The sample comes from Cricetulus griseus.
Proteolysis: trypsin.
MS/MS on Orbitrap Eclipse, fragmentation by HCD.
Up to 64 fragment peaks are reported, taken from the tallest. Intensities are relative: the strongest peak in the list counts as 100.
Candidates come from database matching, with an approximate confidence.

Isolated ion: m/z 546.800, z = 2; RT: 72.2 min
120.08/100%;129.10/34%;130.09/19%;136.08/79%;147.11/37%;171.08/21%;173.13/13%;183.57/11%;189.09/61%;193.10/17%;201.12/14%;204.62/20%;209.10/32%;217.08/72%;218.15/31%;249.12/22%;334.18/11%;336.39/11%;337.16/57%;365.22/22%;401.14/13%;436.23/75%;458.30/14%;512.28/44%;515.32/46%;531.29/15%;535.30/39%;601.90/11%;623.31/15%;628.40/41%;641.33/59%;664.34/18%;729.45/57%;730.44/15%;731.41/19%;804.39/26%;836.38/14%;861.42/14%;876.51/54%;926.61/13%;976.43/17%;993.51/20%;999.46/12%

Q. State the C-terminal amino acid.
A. K, that is, lysine.

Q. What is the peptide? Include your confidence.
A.
* SEFTLGPTIK [confident]

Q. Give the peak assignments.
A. y1 +K (147.11) | y4 +PTI (458.30) | y5 +G (515.32) | y6 +L (628.40) | y7 +T (729.45) | b2 +SE (217.08) | y1-H2O (129.10) | y1-NH3 (130.09) | a2 (189.09) | immonium F (120.08)

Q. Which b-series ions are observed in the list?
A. b2.

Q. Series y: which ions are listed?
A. y1, y4, y5, y6 and y7.